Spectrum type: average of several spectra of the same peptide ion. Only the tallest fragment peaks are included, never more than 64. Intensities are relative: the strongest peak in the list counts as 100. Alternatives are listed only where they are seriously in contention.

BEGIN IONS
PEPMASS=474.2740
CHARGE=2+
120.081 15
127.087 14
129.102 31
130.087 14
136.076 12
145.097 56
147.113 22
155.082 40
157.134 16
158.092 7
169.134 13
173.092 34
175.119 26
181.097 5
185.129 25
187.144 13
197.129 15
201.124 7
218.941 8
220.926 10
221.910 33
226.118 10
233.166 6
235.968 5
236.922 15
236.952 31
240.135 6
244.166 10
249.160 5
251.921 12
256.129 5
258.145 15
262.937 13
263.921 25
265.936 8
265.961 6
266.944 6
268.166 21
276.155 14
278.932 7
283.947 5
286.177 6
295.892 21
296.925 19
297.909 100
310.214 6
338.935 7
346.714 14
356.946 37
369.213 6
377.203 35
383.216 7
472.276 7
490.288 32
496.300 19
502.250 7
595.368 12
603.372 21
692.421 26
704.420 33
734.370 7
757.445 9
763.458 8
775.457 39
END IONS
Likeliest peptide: ATATLLTEK
ID confidence: high, 99%
Molecular formula: C41H74N10O15
Calculated mass: 946.5335 Da
Explained intensity: 39%
Order not fixed by the main ion series: A1-T2
Annotation: 147.113 [y1]; 276.155 [y2]; 377.203 [y3]; 490.288 [y4]; 603.372 [y5]; 704.420 [y6]; 775.457 [y7]; 173.092 [b2]; 129.102 [y1-18]; 130.087 [y1-17]; 258.145 [y2-18]; 472.276 [y4-18]; 757.445 [y7-18]; 155.082 [b2-18]; 226.118 [b3-18]; 145.097 [a2]; 268.166 [internal ATL-18]; 286.177 [internal ATL]

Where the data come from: Source species: Escherichia coli. Note that fragmentation was by HCD.